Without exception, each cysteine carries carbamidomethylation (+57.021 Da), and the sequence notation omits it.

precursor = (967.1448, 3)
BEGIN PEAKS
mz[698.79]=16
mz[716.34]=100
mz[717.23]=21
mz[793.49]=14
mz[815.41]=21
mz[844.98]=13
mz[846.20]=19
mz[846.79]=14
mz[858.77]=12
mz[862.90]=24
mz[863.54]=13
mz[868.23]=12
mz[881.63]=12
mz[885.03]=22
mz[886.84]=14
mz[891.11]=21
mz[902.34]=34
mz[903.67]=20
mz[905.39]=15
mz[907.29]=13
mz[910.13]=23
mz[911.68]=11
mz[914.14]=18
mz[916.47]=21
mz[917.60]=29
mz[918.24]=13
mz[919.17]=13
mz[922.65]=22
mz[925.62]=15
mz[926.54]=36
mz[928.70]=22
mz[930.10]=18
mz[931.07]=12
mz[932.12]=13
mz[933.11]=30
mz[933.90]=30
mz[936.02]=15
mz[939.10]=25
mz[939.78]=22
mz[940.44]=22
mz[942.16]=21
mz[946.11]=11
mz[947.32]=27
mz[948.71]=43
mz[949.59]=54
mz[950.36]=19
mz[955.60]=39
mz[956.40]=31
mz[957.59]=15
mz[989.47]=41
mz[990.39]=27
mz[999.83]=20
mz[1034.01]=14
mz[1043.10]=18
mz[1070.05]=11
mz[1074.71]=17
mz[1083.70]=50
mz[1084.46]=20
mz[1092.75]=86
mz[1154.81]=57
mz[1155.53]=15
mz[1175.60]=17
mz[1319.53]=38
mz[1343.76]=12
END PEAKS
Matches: {"VYSLEPSNIHDVIEQWSSVPVESER": "90%"}
Intensity explained: 37% | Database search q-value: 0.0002 | Order taken from the database: V1-Y2, S3-E5, P6-I9, H10-Q15, P20-R25
Fragment matches: 716.34 = y6 | 815.41 = y7 | 902.34 = y8 | 989.47 = y9 | 1175.60 = y10 | 948.71 = y16 2+ | 1154.81 = y20 2+ | 1319.53 = y23 2+ | 862.90 = b15 2+ | 1043.10 = b18 2+ | 1092.75 = b19 2+ | 1083.70 = b19-H2O 2+ | 717.23 = y6 isotope | 990.39 = y9 isotope

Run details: enzyme=trypsin. Peptides were fragmented with CID. Fragment tolerance: 0.5 m/z.